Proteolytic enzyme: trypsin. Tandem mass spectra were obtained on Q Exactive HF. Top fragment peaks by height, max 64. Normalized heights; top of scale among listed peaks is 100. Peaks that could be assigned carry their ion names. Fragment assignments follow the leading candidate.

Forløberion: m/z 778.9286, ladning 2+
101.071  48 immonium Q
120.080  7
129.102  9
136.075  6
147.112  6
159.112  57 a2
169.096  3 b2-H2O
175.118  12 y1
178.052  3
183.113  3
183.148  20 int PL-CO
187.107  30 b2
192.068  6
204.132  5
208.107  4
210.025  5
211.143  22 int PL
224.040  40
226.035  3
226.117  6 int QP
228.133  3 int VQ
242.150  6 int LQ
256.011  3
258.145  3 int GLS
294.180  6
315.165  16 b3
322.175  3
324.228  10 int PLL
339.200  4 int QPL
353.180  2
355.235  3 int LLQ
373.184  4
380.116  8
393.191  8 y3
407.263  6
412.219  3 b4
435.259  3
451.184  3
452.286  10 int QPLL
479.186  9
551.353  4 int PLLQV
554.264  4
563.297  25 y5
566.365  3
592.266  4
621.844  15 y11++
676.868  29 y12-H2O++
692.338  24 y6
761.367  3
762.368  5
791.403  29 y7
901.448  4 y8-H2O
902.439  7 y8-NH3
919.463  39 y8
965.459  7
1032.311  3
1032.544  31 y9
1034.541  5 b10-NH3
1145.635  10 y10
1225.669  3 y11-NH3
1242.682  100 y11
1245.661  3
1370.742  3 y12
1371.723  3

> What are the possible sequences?
SVQPLLQVEGLSMR - 99%

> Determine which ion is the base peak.
m/z 1242.682, ion y11, the last 11 residues (PLLQVEGLSMR), charge 1+.